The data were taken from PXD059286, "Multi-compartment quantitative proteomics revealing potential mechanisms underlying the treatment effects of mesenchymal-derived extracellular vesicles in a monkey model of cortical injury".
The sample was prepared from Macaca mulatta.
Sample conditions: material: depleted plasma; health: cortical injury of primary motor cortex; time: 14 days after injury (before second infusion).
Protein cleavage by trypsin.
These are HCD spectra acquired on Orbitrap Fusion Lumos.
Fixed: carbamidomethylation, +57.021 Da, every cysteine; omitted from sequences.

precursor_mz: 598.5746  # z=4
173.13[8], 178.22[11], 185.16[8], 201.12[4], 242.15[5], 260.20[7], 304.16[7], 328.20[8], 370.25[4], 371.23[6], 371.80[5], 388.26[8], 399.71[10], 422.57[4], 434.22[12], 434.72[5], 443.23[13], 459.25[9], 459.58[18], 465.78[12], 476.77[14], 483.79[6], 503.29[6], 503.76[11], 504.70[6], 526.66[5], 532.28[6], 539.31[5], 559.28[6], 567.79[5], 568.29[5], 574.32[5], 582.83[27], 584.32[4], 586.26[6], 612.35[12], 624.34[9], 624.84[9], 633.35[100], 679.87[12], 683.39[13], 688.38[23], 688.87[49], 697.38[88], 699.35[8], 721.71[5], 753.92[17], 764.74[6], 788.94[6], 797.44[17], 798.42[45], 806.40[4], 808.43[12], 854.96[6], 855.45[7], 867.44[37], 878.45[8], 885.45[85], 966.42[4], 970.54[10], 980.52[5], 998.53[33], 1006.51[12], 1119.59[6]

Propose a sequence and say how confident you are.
{"VLRENADSLQTSLRPHADQLK": "very strong"}

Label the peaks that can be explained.
y2 at 260.20, y3 at 388.26, y4 at 503.29, y5 at 574.32, y7 at 808.43, y9++ at 539.31, y10++ at 582.83, y11++ at 633.35, y11+++ at 422.57, y12++ at 697.38, y13++ at 753.92, y14++ at 797.44, y15++ at 854.96, y20+++ at 764.74, b5 at 612.35, b6 at 683.39, b7 at 798.42, b7++ at 399.71, b8 at 885.45, b8++ at 443.23, b9 at 998.53, y3-H2O at 370.25, y3-NH3 at 371.23, y11-NH3++ at 624.84, y12-H2O++ at 688.38, y12-NH3++ at 688.87, y14-NH3++ at 788.94, b8-H2O at 867.44, b8-H2O++ at 434.22, b8-NH3++ at 434.72, b9-H2O at 980.52, a2 at 185.16, a9 at 970.54, SL-CO internal at 173.13, SL internal at 201.12, LQ internal at 242.15, y15++ 13C at 855.45

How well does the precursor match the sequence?
The theoretical value, m/z 598.5739, yields a relative error of +1.1 ppm.